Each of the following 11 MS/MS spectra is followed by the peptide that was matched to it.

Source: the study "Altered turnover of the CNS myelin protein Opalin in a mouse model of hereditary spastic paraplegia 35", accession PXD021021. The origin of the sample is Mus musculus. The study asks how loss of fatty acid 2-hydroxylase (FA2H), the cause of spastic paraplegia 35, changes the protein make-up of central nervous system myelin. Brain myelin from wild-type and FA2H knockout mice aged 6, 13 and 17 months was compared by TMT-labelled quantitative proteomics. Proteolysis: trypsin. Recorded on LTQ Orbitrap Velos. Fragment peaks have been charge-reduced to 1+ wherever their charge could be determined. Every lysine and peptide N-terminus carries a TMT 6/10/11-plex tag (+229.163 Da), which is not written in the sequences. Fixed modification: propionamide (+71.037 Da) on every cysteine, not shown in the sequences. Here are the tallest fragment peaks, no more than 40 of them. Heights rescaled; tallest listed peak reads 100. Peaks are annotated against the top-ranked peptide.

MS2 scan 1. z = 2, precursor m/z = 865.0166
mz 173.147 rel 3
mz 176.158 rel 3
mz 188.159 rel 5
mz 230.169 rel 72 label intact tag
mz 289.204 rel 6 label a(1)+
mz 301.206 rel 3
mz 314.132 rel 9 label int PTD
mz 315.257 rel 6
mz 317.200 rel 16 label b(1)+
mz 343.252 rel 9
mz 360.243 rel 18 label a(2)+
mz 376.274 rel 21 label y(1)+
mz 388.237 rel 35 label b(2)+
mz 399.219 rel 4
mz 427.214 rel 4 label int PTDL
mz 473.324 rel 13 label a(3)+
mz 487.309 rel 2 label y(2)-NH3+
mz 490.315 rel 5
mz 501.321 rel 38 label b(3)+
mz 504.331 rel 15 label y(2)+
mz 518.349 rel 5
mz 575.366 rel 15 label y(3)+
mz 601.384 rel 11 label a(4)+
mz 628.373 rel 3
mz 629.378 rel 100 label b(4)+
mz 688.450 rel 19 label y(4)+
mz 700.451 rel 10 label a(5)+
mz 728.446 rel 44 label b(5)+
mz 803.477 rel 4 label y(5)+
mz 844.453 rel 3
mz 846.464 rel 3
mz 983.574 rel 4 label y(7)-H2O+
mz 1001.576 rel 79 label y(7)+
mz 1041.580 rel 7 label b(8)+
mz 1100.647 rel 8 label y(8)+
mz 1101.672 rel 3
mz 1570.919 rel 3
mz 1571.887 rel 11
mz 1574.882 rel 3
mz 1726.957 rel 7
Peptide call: SAIQVPTDLAQK
Confidence in the match: 0.99
Runners-up: nothing close
Chemical formula: C71[13C]8H135N17[15N]2O23 | Theoretical neutral mass: 1728.0187 Da | Measured neutral mass: 1728.019 Da

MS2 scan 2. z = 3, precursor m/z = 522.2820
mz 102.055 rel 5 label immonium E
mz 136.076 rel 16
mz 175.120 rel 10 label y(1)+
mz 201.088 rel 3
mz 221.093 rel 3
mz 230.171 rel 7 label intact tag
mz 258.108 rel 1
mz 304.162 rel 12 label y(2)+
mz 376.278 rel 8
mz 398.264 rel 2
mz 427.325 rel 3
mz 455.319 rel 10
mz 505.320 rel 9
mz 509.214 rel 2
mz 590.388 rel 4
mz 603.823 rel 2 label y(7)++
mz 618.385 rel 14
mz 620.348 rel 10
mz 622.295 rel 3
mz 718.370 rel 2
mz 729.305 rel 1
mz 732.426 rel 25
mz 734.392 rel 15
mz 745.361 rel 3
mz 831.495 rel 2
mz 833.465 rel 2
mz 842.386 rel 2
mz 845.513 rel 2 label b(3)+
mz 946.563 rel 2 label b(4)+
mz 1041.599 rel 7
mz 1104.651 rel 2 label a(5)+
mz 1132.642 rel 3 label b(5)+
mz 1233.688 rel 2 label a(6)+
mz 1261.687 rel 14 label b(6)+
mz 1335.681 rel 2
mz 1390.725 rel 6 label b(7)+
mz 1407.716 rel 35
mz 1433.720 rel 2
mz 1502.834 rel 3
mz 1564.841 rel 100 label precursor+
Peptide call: EKETWEER
Confidence in the match: 0.90
Runners-up: nothing close
Chemical formula: C63[13C]8H111N15[15N]2O22 | Theoretical neutral mass: 1563.8299 Da | Measured neutral mass: 1563.824 Da

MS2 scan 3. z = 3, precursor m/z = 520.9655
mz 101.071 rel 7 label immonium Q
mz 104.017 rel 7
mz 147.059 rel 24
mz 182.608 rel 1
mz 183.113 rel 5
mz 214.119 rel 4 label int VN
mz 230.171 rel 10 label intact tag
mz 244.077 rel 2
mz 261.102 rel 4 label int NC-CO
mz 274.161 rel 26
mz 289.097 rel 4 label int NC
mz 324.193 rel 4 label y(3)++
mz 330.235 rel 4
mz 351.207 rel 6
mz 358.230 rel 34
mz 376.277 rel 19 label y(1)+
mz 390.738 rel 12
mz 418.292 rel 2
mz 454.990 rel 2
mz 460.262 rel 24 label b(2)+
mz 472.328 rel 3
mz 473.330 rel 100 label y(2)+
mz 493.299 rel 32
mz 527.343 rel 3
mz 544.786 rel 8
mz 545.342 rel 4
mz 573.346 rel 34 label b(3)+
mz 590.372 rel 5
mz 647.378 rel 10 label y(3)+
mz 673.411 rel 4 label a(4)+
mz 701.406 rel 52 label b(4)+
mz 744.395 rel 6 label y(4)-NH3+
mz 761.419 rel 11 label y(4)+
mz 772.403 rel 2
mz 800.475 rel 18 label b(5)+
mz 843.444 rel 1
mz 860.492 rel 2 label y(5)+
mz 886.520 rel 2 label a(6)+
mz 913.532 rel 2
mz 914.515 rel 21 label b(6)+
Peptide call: TEIQVNCPK
Confidence in the match: 0.99
Runners-up: nothing close
Chemical formula: C62[13C]8H119N15[15N]2O20S | Theoretical neutral mass: 1559.8747 Da | Measured neutral mass: 1559.875 Da

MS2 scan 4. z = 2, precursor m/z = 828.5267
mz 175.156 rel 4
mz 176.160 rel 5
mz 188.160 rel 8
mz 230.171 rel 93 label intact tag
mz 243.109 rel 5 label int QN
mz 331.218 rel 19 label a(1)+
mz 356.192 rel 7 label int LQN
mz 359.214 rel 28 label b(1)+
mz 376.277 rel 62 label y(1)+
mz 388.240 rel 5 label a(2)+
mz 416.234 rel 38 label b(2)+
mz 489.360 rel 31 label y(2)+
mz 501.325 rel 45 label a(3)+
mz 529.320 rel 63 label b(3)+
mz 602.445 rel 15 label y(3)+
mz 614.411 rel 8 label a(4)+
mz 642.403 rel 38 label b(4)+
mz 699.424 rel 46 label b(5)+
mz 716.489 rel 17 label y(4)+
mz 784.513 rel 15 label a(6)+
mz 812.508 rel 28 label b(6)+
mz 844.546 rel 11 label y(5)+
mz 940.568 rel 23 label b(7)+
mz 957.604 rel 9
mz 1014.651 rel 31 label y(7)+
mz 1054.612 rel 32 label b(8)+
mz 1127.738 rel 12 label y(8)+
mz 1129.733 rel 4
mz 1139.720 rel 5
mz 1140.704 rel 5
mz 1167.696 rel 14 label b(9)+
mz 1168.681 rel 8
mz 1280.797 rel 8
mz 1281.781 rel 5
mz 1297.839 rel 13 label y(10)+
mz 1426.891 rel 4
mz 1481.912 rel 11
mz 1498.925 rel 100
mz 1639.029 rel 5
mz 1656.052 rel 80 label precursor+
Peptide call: EGLLGLQNLLK
Confidence in the match: 0.99
Runners-up: nothing close
Chemical formula: C70[13C]8H136N16[15N]2O20 | Theoretical neutral mass: 1655.0387 Da | Measured neutral mass: 1655.039 Da

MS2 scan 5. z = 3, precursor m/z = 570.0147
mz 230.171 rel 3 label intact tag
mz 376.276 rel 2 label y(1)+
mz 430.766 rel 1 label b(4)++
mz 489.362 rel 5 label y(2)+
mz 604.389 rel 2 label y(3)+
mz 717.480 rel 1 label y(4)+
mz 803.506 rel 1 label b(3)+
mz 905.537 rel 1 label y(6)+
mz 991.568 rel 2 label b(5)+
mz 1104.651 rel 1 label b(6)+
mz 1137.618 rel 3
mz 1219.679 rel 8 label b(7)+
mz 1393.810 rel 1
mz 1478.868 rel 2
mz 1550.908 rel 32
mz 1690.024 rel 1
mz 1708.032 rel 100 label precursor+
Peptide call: SKEGMIDIK
Confidence in the match: 0.90
Runners-up: nothing close
Chemical formula: C67[13C]12H137N14[15N]3O21S | Theoretical neutral mass: 1707.0209 Da | Measured neutral mass: 1707.022 Da

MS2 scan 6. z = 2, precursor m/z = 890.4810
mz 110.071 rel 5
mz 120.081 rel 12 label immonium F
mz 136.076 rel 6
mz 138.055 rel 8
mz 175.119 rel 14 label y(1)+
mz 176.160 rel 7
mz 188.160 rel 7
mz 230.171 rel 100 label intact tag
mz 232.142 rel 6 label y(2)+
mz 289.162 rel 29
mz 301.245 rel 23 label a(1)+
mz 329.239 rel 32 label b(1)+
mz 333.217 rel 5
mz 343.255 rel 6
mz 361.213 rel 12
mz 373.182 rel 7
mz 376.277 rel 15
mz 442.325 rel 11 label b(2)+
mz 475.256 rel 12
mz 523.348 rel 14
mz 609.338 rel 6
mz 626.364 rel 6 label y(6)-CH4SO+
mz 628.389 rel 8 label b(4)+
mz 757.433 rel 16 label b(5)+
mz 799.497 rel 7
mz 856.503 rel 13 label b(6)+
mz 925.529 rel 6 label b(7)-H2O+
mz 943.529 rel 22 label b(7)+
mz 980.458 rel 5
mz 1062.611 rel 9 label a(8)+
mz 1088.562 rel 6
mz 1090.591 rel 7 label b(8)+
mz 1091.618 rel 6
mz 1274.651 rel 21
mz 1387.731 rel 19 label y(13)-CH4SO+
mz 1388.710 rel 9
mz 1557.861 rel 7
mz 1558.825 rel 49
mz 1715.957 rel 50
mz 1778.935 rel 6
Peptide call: VLGEEVSFPLTM[+15.9949]GR
Confidence in the match: 0.99
Runners-up: nothing close
Chemical formula: C76[13C]4H131N18[15N]O24S | Theoretical neutral mass: 1778.9440 Da | Measured neutral mass: 1778.947 Da

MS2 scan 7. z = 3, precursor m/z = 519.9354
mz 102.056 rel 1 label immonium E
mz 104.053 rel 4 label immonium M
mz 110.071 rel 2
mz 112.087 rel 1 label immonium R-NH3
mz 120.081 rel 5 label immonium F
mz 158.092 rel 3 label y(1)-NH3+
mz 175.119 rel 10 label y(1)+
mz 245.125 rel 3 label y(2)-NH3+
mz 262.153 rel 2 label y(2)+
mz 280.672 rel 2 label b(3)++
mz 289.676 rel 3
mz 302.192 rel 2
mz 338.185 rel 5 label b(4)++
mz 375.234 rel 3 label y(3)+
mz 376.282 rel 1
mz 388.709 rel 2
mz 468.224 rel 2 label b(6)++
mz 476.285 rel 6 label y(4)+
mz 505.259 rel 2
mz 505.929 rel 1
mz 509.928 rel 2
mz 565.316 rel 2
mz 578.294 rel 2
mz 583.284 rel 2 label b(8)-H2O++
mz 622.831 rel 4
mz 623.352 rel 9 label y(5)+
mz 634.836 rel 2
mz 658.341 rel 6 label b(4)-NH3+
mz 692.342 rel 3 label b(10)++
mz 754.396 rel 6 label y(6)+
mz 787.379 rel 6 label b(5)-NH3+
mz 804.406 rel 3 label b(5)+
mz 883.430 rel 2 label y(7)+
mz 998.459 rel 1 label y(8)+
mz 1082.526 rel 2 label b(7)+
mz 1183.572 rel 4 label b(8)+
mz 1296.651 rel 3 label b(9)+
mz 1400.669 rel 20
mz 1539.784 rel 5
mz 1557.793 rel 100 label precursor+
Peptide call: SSRDEMFTLSR
Confidence in the match: 0.99
Runners-up: nothing close
Chemical formula: C62[13C]4H109N18[15N]O22S | Theoretical neutral mass: 1556.7820 Da | Measured neutral mass: 1556.784 Da

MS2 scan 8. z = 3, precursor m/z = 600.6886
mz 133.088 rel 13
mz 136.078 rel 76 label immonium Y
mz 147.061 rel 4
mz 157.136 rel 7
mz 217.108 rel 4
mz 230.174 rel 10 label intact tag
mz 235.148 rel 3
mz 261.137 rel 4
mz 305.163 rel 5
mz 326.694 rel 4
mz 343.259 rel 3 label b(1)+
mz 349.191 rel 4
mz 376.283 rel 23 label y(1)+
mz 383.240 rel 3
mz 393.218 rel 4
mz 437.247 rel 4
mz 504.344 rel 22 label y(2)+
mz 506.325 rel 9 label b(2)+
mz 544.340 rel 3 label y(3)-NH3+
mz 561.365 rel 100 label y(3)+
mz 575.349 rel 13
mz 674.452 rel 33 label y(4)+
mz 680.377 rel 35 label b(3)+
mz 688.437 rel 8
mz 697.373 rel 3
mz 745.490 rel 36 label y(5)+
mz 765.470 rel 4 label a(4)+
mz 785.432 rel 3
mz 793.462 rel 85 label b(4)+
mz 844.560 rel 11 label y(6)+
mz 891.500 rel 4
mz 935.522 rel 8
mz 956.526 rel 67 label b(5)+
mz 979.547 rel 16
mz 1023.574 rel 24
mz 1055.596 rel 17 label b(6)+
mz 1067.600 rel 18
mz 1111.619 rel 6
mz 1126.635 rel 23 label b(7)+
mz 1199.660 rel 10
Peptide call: LYCIYVAIGQK
Confidence in the match: 0.99
Runners-up: nothing close
Chemical formula: C79[13C]8H140N16[15N]2O20S | Theoretical neutral mass: 1799.0421 Da | Measured neutral mass: 1799.044 Da

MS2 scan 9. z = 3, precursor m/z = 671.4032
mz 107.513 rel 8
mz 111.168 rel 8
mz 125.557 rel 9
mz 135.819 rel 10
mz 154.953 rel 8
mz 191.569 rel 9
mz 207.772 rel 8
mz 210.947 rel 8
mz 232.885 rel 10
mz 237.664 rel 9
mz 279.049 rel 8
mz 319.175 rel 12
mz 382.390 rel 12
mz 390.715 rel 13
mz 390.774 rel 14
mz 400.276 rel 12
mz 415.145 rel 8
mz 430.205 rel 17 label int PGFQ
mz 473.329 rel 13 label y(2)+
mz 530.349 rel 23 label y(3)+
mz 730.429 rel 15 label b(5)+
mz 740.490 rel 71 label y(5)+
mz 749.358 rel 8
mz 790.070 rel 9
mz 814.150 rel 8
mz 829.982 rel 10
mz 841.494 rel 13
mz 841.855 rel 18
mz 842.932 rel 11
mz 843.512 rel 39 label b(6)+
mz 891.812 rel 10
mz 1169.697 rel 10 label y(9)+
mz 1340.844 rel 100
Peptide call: VTVNSLPGFQPIGPK
Confidence in the match: 0.90
Runners-up: nothing close
Chemical formula: C88[13C]8H156N20[15N]2O24 | Theoretical neutral mass: 2011.1872 Da | Measured neutral mass: 2011.188 Da

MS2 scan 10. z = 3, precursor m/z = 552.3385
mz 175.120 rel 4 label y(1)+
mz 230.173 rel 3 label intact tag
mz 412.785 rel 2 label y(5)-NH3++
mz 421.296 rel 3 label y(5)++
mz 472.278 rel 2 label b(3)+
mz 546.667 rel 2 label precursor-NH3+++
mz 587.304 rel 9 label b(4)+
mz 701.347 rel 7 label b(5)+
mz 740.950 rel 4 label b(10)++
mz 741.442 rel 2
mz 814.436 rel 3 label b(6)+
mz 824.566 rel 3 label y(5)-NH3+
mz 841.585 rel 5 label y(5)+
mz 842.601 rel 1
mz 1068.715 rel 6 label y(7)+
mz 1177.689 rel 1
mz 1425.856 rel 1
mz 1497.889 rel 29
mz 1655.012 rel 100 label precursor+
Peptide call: GGQDNIPVLKR
Confidence in the match: 0.99
Runners-up: nothing close
Chemical formula: C67[13C]8H129N19[15N]2O20 | Theoretical neutral mass: 1653.9932 Da | Measured neutral mass: 1653.994 Da

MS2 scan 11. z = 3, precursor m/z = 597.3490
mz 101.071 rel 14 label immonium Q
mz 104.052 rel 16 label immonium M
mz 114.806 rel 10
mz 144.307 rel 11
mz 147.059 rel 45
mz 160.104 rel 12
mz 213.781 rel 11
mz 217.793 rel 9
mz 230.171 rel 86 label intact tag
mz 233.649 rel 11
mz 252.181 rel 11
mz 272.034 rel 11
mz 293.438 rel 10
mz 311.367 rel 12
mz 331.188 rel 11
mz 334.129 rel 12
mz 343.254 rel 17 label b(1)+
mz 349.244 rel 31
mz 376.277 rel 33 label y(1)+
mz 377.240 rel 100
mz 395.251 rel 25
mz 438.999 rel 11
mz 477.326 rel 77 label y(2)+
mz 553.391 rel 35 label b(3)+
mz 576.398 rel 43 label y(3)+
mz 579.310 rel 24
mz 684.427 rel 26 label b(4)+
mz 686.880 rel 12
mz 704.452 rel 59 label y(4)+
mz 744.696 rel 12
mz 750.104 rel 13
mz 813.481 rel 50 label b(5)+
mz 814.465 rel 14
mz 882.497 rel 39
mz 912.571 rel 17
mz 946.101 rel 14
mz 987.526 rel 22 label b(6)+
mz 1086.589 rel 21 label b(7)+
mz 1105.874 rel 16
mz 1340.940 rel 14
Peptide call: LPLMECVQVTK
Confidence in the match: 0.99
Runners-up: nothing close
Chemical formula: C74[13C]8H142N16[15N]2O21S2 | Theoretical neutral mass: 1789.0247 Da | Measured neutral mass: 1789.025 Da